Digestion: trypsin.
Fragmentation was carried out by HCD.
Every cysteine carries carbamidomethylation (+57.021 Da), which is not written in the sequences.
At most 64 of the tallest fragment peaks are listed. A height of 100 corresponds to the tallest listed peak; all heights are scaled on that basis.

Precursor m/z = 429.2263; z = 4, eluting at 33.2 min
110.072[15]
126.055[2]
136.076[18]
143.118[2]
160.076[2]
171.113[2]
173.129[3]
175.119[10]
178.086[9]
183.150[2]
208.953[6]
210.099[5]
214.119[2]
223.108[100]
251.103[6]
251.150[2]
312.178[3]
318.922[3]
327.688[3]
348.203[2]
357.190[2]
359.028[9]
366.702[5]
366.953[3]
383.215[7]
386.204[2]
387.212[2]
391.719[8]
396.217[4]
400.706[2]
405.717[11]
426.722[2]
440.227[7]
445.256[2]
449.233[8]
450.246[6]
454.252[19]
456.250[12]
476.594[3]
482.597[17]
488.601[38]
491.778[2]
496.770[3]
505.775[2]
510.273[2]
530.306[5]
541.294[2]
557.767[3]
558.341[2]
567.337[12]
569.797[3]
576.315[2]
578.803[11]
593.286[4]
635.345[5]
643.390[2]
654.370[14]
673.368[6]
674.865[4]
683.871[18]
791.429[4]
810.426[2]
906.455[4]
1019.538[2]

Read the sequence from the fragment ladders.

The precursor at m/z 429.2263 with charge 4+ has a neutral mass of 1712.876 Da.

y ladder as read from the C-terminus, with water plus a proton (19.018) as the base:
y1 175.119: +156.101 = R
y2 312.178: +137.059 = H
y3 383.215: +71.037 = A
y4 454.252: +71.037 = A
y5 567.337: +113.085 = L/I
y6 654.370: +87.033 = S
y7 791.429: +137.059 = H
y8 906.455: +115.026 = D
y9 1019.538: +113.083 = L/I
Whole peptide (MH+) minus the last y ion: 694.35 = an open gap

Result: {694.35}LDHSLAAHR, incomplete where a mass is shown. Read L as L or I.

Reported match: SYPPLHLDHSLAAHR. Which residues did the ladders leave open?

SYPPLH weighs 694.344, for the gap of 694.35.
Its calculated mass is 1712.875 Da, and the precursor gives 1712.876.

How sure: 99%
Peaks accounted for: H immonium 110.072 | Y immonium 136.076 | y1 175.119 | a2 223.108 | b2 251.103 | int. LH 251.150 | y2 312.178 | y6++ 327.688 | int. PLH 348.203 | y13++++ 366.702 | y13++++ 13C 366.953 | y3 383.215 | y10+++ 386.204 | y7-H2O++ 387.212 | y7++ 396.217 | int. PPLH 445.256 | y4 454.252 | y12+++ 456.250 | y13+++ 488.601 | y9++ 510.273 | int. PPLHL 558.341 | y5 567.337 | y10-H2O++ 569.797 | int. PLHLD 576.315 | y10++ 578.803 | y11++ 635.345 | y6 654.370 | int. PPLHLD 673.368 | y12-H2O++ 674.865 | y12++ 683.871 | y7 791.429 | y8 906.455 | y9 1019.538